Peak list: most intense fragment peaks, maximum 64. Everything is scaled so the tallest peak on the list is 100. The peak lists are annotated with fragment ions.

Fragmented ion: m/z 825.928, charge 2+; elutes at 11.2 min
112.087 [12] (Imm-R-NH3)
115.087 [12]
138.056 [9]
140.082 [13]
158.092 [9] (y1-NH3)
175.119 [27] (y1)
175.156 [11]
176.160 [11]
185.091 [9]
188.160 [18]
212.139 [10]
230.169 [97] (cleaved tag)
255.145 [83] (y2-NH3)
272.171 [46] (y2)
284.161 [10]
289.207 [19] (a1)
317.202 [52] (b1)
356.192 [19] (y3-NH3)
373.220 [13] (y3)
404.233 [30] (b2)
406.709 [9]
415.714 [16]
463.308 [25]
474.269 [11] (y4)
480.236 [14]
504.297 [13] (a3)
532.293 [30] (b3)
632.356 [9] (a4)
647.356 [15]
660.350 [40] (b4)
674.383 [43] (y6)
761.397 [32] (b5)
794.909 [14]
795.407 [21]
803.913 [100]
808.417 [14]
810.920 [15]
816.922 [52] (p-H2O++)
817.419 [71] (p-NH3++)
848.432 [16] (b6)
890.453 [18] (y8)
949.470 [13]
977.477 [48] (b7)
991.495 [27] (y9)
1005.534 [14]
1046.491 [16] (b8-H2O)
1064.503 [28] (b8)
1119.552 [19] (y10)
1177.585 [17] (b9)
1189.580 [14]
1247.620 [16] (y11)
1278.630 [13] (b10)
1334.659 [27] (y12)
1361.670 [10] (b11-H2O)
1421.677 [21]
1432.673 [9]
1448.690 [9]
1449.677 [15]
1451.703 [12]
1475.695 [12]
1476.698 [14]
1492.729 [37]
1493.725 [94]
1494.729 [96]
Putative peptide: (tmt)-SSQQTSESLTTPR (prob. 0.99)
Theoretical neutral mass: 1649.8423 Da; Matched intensity: 58%; Bonds covered: 12 of 12; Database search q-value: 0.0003; Protein match: DLG associated protein 5 (DLGAP5, A0A8V0Z0R6); Protein positions: 633-645; Measured neutral mass: 1649.841 Da; Order taken from the database: none

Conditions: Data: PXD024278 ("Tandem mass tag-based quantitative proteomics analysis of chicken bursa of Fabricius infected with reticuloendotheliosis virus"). Sample: Gallus gallus. Proteins were proteolysed with trypsin. Fragmentation was carried out by HCD, with Q Exactive Plus as the instrument.